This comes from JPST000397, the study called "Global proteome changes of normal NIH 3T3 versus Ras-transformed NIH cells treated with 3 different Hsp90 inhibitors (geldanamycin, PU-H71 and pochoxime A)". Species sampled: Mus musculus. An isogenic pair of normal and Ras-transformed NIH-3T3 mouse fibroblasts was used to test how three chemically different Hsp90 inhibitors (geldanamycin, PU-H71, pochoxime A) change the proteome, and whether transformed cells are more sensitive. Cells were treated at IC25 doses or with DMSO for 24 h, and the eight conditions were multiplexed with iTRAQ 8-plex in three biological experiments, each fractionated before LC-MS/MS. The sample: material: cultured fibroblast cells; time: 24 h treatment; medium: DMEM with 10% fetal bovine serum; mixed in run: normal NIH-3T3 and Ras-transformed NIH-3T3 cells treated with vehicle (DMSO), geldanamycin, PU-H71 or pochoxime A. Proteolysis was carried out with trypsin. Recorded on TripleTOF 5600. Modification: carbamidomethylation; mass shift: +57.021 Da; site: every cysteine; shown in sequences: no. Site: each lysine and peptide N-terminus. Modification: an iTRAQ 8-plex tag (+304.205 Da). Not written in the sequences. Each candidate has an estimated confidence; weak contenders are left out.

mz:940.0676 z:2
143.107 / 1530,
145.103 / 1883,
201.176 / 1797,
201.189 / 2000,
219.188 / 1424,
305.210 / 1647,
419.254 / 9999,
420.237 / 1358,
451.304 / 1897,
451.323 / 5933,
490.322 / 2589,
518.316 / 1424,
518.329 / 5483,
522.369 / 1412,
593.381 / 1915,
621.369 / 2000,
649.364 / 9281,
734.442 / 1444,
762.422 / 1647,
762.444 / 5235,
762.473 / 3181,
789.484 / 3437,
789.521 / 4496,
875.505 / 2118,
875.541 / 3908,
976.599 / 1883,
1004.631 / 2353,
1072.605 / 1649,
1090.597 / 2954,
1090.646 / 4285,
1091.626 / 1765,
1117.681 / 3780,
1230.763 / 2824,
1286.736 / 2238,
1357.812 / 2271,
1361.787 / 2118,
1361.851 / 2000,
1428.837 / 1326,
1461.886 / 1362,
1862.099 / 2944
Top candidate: NVMILTNPVAAK
Confidence: confident
Not ruled out: none in contention
Modified residues: only the fixed ones | Calculated monoisotopic mass: 1878.1222 Da | Intensity explained: 60% | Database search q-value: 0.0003 | Source protein: Testin (Tes, P47226) | Location: 95-106 | Neutral mass: 1878.121 Da
Fragment assignments:
143.107 / 1530 [unknown],
145.103 / 1883 [unknown],
201.176 / 1797 [unknown],
201.189 / 2000 [unknown],
219.188 / 1424 [unknown],
305.210 / 1647 [tag ion],
419.254 / 9999 [b1],
420.237 / 1358 [unknown],
451.304 / 1897 [unknown],
451.323 / 5933 [y1],
490.322 / 2589 [a2],
518.316 / 1424 [unknown],
518.329 / 5483 [b2],
522.369 / 1412 [unknown],
593.381 / 1915 [y3],
621.369 / 2000 [a3],
649.364 / 9281 [b3],
734.442 / 1444 [unknown],
762.422 / 1647 [unknown],
762.444 / 5235 [b4],
762.473 / 3181 [unknown],
789.484 / 3437 [unknown],
789.521 / 4496 [y5],
875.505 / 2118 [unknown],
875.541 / 3908 [b5],
976.599 / 1883 [b6],
1004.631 / 2353 [unknown],
1072.605 / 1649 [b7-18],
1090.597 / 2954 [unknown],
1090.646 / 4285 [unknown],
1091.626 / 1765 [unknown],
1117.681 / 3780 [y8],
1230.763 / 2824 [y9],
1286.736 / 2238 [b9],
1357.812 / 2271 [unknown],
1361.787 / 2118 [y10],
1361.851 / 2000 [unknown],
1428.837 / 1326 [b11],
1461.886 / 1362 [unknown],
1862.099 / 2944 [unknown]